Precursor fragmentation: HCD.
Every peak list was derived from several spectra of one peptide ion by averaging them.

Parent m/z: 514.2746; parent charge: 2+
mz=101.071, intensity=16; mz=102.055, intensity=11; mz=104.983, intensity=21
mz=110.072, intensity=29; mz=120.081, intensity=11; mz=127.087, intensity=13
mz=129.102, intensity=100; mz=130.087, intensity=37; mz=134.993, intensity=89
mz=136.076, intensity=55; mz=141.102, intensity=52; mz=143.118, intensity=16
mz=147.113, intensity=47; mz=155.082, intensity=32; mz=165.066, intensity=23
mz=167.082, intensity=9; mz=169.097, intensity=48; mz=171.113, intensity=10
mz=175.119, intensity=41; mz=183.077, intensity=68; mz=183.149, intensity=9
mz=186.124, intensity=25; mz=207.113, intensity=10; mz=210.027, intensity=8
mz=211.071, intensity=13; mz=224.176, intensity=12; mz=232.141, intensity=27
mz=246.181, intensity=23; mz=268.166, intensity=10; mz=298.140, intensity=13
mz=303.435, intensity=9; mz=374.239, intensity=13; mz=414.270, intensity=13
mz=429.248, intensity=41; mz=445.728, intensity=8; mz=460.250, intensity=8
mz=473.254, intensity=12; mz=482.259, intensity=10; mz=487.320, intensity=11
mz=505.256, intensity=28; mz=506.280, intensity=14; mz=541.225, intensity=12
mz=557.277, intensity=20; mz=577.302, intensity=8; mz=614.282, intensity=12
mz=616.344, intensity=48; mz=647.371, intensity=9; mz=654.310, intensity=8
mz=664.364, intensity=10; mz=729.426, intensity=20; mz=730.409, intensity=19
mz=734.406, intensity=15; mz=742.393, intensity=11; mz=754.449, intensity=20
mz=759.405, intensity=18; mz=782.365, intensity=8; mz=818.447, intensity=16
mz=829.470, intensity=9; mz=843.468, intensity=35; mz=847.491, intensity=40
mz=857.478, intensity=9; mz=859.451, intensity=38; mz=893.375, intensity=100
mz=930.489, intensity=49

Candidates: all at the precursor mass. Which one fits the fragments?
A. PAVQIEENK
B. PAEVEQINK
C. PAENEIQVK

C, peptide PAENEIQVK. Matching the b and y ions to the spectrum gives 5 for A, 8 for B and 12 for C.

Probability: 0.99
Fragment matches:
* 147.113 = y1
* 246.181 = y2
* 374.239 = y3
* 487.320 = y4
* 730.409 = y6
* 859.451 = y7
* 930.489 = y8
* 169.097 = b2
* 298.140 = b3
* 541.225 = b5
* 654.310 = b6
* 782.365 = b7
* 129.102 = y1-H2O
* 130.087 = y1-NH3
* 141.102 = a2
* 101.071 = Imm-Q
* 102.055 = Imm-E